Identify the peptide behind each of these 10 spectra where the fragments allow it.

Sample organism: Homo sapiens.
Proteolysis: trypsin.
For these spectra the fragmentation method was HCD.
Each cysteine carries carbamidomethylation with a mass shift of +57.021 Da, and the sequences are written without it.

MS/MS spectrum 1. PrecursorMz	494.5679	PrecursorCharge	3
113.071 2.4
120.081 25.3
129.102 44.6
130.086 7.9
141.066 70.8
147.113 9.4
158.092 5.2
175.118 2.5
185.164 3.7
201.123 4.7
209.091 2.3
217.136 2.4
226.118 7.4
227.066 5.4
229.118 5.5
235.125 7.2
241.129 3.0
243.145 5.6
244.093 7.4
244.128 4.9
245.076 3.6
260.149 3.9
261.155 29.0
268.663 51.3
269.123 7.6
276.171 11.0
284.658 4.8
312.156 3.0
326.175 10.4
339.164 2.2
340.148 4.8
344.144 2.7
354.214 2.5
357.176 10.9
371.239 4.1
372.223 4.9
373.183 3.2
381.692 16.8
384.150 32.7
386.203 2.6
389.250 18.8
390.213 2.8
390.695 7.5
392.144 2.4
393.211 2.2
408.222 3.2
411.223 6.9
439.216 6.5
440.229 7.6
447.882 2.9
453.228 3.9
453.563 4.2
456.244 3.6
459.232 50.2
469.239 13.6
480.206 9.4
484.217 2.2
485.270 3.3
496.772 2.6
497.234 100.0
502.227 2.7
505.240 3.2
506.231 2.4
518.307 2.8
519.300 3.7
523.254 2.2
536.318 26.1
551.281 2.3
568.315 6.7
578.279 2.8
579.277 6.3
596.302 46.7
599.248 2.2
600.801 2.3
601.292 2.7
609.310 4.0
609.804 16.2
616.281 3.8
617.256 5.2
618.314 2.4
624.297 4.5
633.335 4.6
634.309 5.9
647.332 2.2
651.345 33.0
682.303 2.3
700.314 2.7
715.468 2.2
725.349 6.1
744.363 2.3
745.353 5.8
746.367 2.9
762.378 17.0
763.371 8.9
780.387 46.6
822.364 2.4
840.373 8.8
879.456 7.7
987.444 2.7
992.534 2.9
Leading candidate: N(+0.98)MQDLVEDFKNK
Estimated probability: 0.95
Other contenders: n/a
Ion assignments: [(120.081, "imm F"), (129.102, "y1-H2O"), (130.086, "y1-NH3"), (147.113, "y1"), (243.145, "y2-H2O"), (244.128, "y2-NH3"), (260.149, "y4-NH3^2"), (261.155, "y2"), (268.663, "y4^2"), (326.175, "y5^2"), (344.144, "int VED"), (357.176, "int QDL"), (371.239, "y3-H2O"), (372.223, "y3-NH3"), (381.692, "y6-H2O^2"), (389.250, "y3"), (390.213, "int FKN"), (390.695, "y6^2"), (392.144, "int EDF"), (440.229, "y7^2"), (456.244, "int QDLV"), (496.772, "y8^2"), (505.240, "int DFKN"), (518.307, "y4-H2O"), (536.318, "y4"), (609.310, "y10-H2O^2"), (609.804, "y10-NH3^2"), (618.314, "y10^2"), (633.335, "y5-H2O"), (651.345, "y5"), (762.378, "y6-H2O"), (780.387, "y6"), (879.456, "y7"), (992.534, "y8")]

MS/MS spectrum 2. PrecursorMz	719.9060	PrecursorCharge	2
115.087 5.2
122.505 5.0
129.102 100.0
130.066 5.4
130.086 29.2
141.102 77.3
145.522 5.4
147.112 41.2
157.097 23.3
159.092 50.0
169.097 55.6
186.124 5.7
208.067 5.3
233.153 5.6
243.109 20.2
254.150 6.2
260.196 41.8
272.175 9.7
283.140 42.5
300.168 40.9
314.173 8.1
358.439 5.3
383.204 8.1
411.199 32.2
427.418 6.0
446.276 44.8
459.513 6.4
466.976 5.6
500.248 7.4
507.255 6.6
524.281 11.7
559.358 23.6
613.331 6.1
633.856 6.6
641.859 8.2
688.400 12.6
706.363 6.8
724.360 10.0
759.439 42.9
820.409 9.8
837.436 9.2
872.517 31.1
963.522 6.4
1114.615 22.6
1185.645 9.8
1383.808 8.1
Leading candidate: (+43.01)-IPANQLAELWLK
Estimated probability: 0.99
Other contenders: n/a
Ion assignments: [(129.102, "a1"), (130.086, "y1-NH3"), (141.102, "int PA-CO"), (147.112, "y1"), (157.097, "b1"), (159.092, "imm W"), (169.097, "int PA"), (243.109, "int NQ"), (254.150, "b2"), (260.196, "y2"), (272.175, "int LW-CO"), (283.140, "int PAN"), (300.168, "int LW"), (411.199, "int PANQ"), (446.276, "y3"), (500.248, "int AELW"), (524.281, "int PANQL"), (559.358, "y4"), (641.859, "y11^2"), (688.400, "y5"), (759.439, "y6"), (872.517, "y7"), (1114.615, "y9"), (1185.645, "y10")]

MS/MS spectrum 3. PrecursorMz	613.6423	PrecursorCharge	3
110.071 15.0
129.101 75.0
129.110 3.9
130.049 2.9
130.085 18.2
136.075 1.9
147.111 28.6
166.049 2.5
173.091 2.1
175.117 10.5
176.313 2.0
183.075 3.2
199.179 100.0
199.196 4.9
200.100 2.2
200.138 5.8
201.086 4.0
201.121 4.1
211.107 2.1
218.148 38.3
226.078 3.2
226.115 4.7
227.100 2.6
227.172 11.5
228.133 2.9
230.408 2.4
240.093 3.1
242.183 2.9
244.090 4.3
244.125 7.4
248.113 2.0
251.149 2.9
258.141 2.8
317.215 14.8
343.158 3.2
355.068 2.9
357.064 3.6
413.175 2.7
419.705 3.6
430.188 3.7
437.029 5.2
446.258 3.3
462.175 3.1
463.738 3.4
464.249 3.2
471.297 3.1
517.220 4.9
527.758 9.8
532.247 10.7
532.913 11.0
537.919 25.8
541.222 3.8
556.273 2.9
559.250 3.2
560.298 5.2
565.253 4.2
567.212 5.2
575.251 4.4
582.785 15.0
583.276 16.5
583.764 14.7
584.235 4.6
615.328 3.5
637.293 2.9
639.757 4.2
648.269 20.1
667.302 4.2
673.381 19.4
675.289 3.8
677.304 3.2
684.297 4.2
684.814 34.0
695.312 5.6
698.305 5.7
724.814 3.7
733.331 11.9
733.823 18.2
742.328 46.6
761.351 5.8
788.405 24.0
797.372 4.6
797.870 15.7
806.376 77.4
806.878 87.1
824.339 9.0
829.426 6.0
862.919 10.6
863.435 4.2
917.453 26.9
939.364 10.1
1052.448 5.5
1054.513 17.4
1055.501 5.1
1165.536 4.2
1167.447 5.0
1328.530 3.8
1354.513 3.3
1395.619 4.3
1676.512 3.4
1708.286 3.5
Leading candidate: IIKDGEQHEDLNEVAK at M+1
Estimated probability: 0.90
Other contenders: n/a
Ion assignments: [(110.071, "imm H"), (129.101, "y1-H2O"), (130.085, "y1-NH3"), (147.111, "y1"), (199.179, "a2"), (200.138, "y2-H2O"), (201.121, "y2-NH3"), (218.148, "y2"), (226.078, "int NE-H2O"), (227.172, "b2"), (228.133, "int LN"), (242.183, "int IK"), (244.090, "int NE"), (244.125, "int KD"), (317.215, "y3"), (343.158, "int DLN"), (430.188, "int KDGE"), (446.258, "y4"), (527.758, "y9^2"), (537.919, "y14^3"), (560.298, "y5"), (582.785, "y10-H2O^2"), (583.276, "b10^2"), (673.381, "y6"), (684.814, "y12^2"), (733.331, "y13-H2O^2"), (733.823, "y13-NH3^2"), (742.328, "y13^2"), (761.351, "b13^2"), (788.405, "y7"), (797.372, "y14-H2O^2"), (797.870, "y14-NH3^2"), (806.376, "y14^2"), (806.878, "y14^2 13C"), (862.919, "y15^2"), (917.453, "y8"), (1054.513, "y9"), (1165.536, "b10")]

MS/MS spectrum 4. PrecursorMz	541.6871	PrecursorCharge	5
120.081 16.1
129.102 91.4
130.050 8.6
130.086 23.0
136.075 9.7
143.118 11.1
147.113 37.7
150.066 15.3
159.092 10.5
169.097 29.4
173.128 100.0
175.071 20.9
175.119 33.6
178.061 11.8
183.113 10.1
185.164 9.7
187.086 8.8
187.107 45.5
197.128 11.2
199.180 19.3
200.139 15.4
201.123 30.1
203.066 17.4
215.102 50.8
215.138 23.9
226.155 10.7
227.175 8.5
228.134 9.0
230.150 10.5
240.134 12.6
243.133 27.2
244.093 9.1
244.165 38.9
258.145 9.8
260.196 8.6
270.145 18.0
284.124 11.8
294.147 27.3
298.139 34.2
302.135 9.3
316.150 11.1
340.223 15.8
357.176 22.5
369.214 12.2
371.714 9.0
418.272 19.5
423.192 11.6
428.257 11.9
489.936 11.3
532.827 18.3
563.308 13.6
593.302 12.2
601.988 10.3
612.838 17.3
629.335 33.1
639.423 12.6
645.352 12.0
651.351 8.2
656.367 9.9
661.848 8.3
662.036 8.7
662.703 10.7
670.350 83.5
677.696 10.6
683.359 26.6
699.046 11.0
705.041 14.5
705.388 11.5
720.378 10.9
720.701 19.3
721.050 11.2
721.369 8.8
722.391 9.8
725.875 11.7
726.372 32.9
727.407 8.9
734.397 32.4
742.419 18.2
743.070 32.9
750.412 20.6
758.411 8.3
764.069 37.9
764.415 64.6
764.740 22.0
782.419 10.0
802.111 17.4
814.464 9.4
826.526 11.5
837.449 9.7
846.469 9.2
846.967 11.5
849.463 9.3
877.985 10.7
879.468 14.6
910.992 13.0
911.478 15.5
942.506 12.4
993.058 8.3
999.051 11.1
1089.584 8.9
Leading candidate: VDSLLENLEKIEKEQSKQAVEM(+15.99)K
Estimated probability: 0.99
Other contenders: n/a
Ion assignments: [(129.102, "y1-H2O"), (130.086, "y1-NH3"), (147.113, "y1"), (187.107, "a2"), (215.102, "b2"), (230.150, "y2-CH4SO"), (284.124, "b3-H2O"), (294.147, "y2"), (298.139, "int DSL-H2O"), (302.135, "b3"), (316.150, "int DSL"), (357.176, "int LEN"), (423.192, "y3"), (593.302, "y5"), (645.352, "y16^3"), (662.036, "b17^3"), (683.359, "y17^3"), (725.875, "y12^2"), (726.372, "y18^3"), (750.412, "y13-CH4SO^2"), (764.069, "y19^3"), (782.419, "y13^2"), (837.449, "y14-H2O^2"), (846.469, "y14^2"), (846.967, "y14^2 13C"), (849.463, "y7"), (910.992, "y15^2")]

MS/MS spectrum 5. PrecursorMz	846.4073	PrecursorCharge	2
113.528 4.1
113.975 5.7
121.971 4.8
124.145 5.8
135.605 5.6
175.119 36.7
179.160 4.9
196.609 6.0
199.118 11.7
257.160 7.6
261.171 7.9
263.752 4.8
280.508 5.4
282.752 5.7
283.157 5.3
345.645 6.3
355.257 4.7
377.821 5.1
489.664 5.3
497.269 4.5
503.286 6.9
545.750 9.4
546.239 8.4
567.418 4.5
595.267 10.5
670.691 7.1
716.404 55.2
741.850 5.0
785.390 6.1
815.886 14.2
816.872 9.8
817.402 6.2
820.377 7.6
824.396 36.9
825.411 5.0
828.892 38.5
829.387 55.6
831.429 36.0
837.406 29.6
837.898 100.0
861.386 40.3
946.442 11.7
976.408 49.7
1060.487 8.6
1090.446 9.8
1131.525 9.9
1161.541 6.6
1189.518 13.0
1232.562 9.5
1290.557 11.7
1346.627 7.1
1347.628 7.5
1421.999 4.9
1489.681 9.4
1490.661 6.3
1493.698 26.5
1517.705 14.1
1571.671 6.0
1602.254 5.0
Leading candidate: (+42.01)-RFNTANDDNVTQVR
Estimated probability: 0.99
Other contenders: n/a
Ion assignments: [(175.119, "y1"), (199.118, "b1"), (257.160, "y2-NH3"), (503.286, "y4"), (595.267, "b10^2"), (716.404, "y6"), (831.429, "y7"), (837.406, "prec-H2O^2"), (837.898, "prec-NH3^2"), (861.386, "b7"), (946.442, "y8"), (976.408, "b8"), (1060.487, "y9"), (1090.446, "b9"), (1131.525, "y10"), (1189.518, "b10"), (1290.557, "b11"), (1346.627, "y12"), (1347.628, "y12 13C"), (1493.698, "y13"), (1517.705, "b13")]

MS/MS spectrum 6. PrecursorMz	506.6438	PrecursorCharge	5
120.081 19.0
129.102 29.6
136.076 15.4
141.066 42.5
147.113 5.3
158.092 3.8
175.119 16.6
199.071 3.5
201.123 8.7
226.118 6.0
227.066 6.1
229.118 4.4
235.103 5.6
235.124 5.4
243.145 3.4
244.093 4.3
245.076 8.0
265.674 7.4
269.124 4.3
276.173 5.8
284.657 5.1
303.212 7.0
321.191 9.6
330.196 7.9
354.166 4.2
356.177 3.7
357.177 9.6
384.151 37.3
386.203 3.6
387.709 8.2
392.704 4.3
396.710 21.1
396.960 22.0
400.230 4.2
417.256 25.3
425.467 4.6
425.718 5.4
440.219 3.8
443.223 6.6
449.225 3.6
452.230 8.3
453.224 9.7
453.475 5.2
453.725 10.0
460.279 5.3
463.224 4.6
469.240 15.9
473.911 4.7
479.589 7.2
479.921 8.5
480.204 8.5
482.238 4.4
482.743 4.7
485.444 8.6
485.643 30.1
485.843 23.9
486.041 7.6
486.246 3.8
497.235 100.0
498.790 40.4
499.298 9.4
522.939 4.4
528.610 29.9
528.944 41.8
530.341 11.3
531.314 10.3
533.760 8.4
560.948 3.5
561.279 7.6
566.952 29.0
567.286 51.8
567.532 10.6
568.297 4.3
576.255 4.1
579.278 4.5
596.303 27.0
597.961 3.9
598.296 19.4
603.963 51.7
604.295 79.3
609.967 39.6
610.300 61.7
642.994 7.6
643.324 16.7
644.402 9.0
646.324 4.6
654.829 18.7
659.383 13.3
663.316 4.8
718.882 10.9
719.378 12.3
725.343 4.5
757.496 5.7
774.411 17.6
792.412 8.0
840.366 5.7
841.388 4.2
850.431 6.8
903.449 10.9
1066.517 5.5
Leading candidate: N(+0.98)MQDLVEDFKNKYEDEINKR
Estimated probability: 0.70
Other contenders: NMQ(+0.98)DLVEDFKNKYEDEINKR 0.25
The peaks do not settle the modification site.
Ion assignments, taking the likeliest candidate: [(120.081, "imm F"), (136.076, "imm Y"), (158.092, "y1-NH3"), (175.119, "y1"), (265.674, "y4^2"), (303.212, "y2"), (321.191, "y5-H2O^2"), (330.196, "y5^2"), (356.177, "y8^3"), (357.177, "int QDL"), (387.709, "y6^2"), (400.230, "y3-NH3"), (417.256, "y3"), (443.223, "y7-H2O^2"), (452.230, "y7^2"), (479.589, "y11^3"), (479.921, "y11^3 13C"), (528.610, "y12^3"), (528.944, "y12^3 13C"), (530.341, "y4"), (533.760, "y8^2"), (566.952, "y13^3"), (567.286, "y13^3 13C"), (609.967, "y14^3"), (610.300, "y14^3 13C"), (642.994, "y15^3"), (643.324, "y15^3 13C"), (654.829, "y10^2"), (659.383, "y5"), (718.882, "y11^2"), (719.378, "y11^2 13C"), (774.411, "y6"), (792.412, "y12^2"), (903.449, "y7"), (1066.517, "y8")]

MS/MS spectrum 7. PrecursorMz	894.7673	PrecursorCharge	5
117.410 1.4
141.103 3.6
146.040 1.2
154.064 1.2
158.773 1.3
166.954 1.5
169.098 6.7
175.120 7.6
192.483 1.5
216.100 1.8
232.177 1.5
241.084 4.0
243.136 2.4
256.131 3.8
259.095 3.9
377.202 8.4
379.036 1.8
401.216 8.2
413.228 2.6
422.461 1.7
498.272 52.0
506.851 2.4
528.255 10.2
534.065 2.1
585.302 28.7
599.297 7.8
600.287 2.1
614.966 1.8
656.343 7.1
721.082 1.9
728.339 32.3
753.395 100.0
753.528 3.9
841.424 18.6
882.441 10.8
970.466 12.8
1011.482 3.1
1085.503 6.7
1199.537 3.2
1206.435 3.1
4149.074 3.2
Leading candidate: (+42.01)-RQQDAEIEDNTNGSPASEDTPEEEEEEEEEEEPASPPER
Estimated probability: 0.60
Other contenders: none of these 0.40
Ion assignments: [(141.103, "int PA-CO"), (169.098, "int PA"), (175.120, "y1"), (216.100, "int NT"), (241.084, "int EE-H2O"), (243.136, "int EI"), (256.131, "int SPA"), (259.095, "int EE"), (377.202, "y7^2"), (401.216, "y3"), (498.272, "y4"), (585.302, "y5"), (656.343, "y6"), (753.395, "y7"), (882.441, "y8"), (1011.482, "y9")]

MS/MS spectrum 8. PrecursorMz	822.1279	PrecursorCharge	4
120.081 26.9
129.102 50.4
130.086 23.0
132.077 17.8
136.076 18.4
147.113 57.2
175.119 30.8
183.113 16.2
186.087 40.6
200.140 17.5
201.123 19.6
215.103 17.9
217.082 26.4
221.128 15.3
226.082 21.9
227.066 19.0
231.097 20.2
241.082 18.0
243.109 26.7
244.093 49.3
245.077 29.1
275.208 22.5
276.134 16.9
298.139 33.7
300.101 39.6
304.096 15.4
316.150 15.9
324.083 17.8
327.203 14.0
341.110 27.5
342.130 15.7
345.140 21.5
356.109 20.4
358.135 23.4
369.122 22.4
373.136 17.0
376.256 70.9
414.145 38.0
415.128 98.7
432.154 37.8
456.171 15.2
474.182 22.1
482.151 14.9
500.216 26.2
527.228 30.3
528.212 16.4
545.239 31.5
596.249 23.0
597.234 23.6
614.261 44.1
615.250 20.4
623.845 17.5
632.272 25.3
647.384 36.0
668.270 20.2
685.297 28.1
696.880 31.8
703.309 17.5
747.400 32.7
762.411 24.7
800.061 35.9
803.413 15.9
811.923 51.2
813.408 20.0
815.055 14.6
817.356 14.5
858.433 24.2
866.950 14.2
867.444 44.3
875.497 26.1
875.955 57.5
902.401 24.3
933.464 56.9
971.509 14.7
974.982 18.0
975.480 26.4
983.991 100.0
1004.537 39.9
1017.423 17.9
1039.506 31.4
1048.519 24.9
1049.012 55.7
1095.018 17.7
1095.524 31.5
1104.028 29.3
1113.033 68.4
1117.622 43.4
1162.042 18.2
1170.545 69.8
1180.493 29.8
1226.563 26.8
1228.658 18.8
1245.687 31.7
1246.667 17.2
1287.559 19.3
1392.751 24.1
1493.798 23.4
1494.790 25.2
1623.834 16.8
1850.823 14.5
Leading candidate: QGMDLSANQDEETDQETFQLEIDRDTKK at M+1
Estimated probability: 0.90
Other contenders: n/a
Ion assignments: [(120.081, "imm F"), (129.102, "y1-H2O"), (130.086, "y1-NH3"), (147.113, "y1"), (183.113, "int LS-H2O"), (186.087, "b2"), (201.123, "int LS"), (217.082, "int TD"), (227.066, "int DE-H2O"), (231.097, "int ET"), (243.109, "int NQ"), (244.093, "int QD"), (245.077, "int DE"), (275.208, "y2"), (276.134, "int FQ"), (298.139, "int DLS-H2O"), (300.101, "b3-NH3"), (304.096, "int GMD"), (316.150, "int DLS"), (345.140, "int TDQ"), (358.135, "int NQD"), (373.136, "int QDE"), (376.256, "y3"), (414.145, "b4-H2O"), (415.128, "b4-NH3"), (432.154, "b4"), (474.182, "int ETDQ"), (527.228, "b5-H2O"), (528.212, "b5-NH3"), (545.239, "b5"), (614.261, "b6-H2O"), (615.250, "b6-NH3"), (632.272, "b6"), (647.384, "y5"), (685.297, "b7-H2O"), (696.880, "y11^2"), (703.309, "b7"), (747.400, "y12^2"), (762.411, "y6"), (803.413, "y13-NH3^2"), (811.923, "y13^2"), (817.356, "b8"), (866.950, "y14-H2O^2"), (867.444, "y14-NH3^2"), (875.497, "y7"), (875.955, "y14^2"), (933.464, "y15^2"), (974.982, "y16-H2O^2"), (975.480, "y16-NH3^2"), (983.991, "y16^2"), (1004.537, "y8"), (1039.506, "y17-H2O^2"), (1048.519, "y17^2"), (1049.012, "y17^2 13C"), (1104.028, "y18-H2O^2"), (1113.033, "y18^2"), (1117.622, "y9"), (1162.042, "y19-NH3^2"), (1170.545, "y19^2"), (1228.658, "y10-NH3"), (1245.687, "y10"), (1392.751, "y11"), (1493.798, "y12"), (1494.790, "y12 13C")]

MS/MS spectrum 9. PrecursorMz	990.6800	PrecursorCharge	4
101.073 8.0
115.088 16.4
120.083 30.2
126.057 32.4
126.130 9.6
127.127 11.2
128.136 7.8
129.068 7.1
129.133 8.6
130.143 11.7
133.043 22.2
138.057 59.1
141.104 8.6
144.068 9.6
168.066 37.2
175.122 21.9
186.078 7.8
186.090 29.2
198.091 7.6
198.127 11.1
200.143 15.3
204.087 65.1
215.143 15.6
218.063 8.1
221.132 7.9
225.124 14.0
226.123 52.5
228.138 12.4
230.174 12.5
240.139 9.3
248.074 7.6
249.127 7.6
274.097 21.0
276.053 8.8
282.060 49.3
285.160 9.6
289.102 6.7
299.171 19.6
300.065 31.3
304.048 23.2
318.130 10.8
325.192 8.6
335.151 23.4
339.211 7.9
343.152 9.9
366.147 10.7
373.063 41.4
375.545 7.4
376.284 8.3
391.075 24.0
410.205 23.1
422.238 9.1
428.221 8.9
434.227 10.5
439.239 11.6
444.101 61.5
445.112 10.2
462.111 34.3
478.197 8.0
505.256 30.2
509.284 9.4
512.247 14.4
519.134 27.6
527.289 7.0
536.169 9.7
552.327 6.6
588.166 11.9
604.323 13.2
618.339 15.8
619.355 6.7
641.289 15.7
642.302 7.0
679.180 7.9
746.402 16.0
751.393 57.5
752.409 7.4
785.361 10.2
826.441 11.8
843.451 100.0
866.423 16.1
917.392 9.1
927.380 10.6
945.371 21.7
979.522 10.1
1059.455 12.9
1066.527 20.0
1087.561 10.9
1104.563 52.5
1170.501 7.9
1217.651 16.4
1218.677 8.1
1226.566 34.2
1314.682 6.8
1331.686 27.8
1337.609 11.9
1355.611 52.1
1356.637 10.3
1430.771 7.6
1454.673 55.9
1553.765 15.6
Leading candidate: (+42.01)-CCSAGCATFCSLPNDKEGSCPQVNINFPQLGLCR
Estimated probability: 0.80
Other contenders: CCSAGCATFCSLPNDK(+42.01)EGSCPQVNINFPQLGLCR 0.10
The peaks do not settle the modification site.
Ion assignments, taking the likeliest candidate: [(101.073, "imm Q"), (120.083, "imm F"), (133.043, "imm C(cam)"), (175.122, "y1"), (335.151, "y2"), (505.256, "y4"), (618.339, "y5"), (746.402, "y6"), (843.451, "y7"), (1104.563, "y9"), (1217.651, "y10"), (1314.682, "y11-NH3"), (1331.686, "y11"), (1430.771, "y12")]

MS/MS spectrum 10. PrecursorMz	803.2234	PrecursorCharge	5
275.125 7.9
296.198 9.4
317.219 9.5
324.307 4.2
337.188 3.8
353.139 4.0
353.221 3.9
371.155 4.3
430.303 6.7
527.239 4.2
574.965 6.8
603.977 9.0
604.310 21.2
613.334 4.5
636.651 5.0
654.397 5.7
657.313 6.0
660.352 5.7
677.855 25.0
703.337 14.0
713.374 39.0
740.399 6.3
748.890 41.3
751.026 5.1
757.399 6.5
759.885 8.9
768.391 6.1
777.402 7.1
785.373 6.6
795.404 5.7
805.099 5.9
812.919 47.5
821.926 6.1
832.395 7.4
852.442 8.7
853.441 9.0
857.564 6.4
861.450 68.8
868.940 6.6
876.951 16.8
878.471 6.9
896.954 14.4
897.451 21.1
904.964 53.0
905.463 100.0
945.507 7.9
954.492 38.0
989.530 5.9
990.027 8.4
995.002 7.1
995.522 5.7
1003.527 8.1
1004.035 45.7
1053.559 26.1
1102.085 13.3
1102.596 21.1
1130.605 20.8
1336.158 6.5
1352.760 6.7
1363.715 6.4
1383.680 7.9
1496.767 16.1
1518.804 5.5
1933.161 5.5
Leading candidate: LKELAQRQEEEAAQQGPVVVSPASDYKDKYSHLIGK
Estimated probability: 0.90
Other contenders: n/a
Ion assignments: [(296.198, "int PVV"), (317.219, "y3"), (353.221, "b3-H2O"), (371.155, "int PASD"), (430.303, "y4"), (603.977, "b16^3"), (613.334, "b10^2"), (654.397, "y6"), (677.855, "b11^2"), (713.374, "b12^2"), (748.890, "b13^2"), (768.391, "y13-H2O^2"), (777.402, "y13^2"), (812.919, "b14^2"), (852.442, "y15-H2O^2"), (861.450, "y15^2"), (876.951, "b15^2"), (896.954, "b16-NH3^2"), (897.451, "b16-NH3^2 13C"), (904.964, "y16^2"), (905.463, "b16^2"), (954.492, "y17^2"), (995.002, "b18-NH3^2"), (995.522, "y18-NH3^2"), (1003.527, "b18^2"), (1004.035, "y18^2"), (1053.559, "y19^2"), (1102.085, "y20^2"), (1102.596, "b20^2"), (1130.605, "y21^2"), (1496.767, "b13")]